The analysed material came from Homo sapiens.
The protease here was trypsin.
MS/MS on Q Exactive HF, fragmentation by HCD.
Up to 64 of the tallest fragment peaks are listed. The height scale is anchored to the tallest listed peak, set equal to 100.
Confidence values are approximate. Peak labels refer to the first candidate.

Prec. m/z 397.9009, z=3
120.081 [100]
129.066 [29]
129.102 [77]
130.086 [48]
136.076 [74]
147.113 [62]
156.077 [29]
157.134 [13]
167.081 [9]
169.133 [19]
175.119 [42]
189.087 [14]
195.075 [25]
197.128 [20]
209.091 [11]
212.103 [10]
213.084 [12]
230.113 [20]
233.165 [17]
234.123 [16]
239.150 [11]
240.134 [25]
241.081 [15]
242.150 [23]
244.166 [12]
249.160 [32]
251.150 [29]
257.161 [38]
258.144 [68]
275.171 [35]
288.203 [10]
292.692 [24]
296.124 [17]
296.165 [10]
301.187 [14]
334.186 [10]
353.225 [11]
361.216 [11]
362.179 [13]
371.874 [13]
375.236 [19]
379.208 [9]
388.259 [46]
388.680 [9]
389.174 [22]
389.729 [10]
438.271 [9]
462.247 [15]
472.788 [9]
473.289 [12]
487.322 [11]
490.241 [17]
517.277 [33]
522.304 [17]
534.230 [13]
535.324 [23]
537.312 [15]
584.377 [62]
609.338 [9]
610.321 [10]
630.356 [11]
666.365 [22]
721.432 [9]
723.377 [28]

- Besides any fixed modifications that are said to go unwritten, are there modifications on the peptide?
  No modifications to list.

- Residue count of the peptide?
  10 residues.

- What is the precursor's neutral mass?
  1190.681 Da, i.e. (m/z − 1.00728) × 3.

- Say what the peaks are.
  y1-H2O: 129.102
y2-NH3: 258.144
y5: 584.377
y1: 147.113
y1-NH3: 130.086
y3: 388.259
y2-H2O: 257.161
y2: 275.171
y5++: 292.692
b2: 230.113
y9-NH3++: 537.312
y4++: 244.166
b2-NH3: 213.084
y4: 487.322
b2-H2O: 212.103
int HPV: 334.186
int QLH: 379.208
y6: 721.432
int PVLQ: 438.271

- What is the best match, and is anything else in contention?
  TQQLHPVLQK [99%]

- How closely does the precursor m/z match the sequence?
  m/z calculated: 397.8997. Resulting error: +3.1 ppm.

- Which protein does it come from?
  Nuclear speckle splicing regulatory protein 1 (NSRP1, Q9H0G5), residues 16 to 25.